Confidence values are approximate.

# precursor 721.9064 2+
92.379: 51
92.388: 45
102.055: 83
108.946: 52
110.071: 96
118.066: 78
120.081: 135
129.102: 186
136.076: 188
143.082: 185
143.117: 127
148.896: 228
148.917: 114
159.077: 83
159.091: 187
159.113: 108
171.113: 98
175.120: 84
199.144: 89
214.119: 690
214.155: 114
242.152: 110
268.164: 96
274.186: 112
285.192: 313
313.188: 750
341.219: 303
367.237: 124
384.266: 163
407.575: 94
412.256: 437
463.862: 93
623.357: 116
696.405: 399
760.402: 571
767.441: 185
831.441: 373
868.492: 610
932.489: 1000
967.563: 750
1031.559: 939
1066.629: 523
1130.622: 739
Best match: AAAVVVTAPM[+15.9949]ELVR (prob. 0.99)
Mods: oxidation on M10
Calculated monoisotopic mass: 1441.7963 Da
Precursor error: +1.4 ppm
Bond coverage: 9 of 13
Source protein: Carrier superfamily protein (TGME49_248320, A0A125YYN4)
Protein positions: 102-115
Organism: Toxoplasma gondii
Fragment ions:
932.489: y8
1031.559: y9
313.188: b4
967.563: y9-CH4SO
1130.622: y10
214.119: b3
868.492: y8-CH4SO
760.402: y6
1066.629: y10-CH4SO
412.256: b5
696.405: y6-CH4SO
831.441: y7
285.192: a4
341.219: internal AAVV
143.082: b2
767.441: y7-CH4SO
143.117: internal AV-CO
274.186: y2
242.152: internal AAV
171.113: internal AV
199.144: internal VV
175.120: y1
102.055: E immonium

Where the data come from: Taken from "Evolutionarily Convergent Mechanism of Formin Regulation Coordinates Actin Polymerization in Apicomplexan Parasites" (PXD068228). The sample was taken from Toxoplasma gondii ME49. Recorded for this sample: strain: ME49; extract: in-gel tryptic digest. Cleaved with trypsin. Data acquired on Orbitrap Eclipse.